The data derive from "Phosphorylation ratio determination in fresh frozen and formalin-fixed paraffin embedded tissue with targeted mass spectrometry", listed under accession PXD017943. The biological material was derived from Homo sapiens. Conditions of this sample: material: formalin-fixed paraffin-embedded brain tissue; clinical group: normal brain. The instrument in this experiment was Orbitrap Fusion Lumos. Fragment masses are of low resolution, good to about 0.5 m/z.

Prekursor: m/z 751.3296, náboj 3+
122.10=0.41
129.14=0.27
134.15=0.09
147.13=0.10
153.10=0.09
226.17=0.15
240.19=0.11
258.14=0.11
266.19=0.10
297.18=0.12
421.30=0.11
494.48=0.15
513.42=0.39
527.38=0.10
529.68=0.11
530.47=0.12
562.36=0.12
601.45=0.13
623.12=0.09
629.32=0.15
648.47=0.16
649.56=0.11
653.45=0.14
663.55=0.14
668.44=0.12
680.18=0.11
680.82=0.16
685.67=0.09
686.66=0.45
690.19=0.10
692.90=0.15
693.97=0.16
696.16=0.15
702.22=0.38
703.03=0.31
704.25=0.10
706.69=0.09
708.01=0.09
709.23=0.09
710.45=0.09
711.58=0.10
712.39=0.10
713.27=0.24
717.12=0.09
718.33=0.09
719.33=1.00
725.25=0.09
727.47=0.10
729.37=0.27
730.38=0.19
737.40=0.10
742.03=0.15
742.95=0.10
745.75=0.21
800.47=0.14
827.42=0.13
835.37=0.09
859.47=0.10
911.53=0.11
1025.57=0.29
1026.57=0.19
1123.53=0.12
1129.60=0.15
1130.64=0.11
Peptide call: unknown
Neutral mass: 2250.967 Da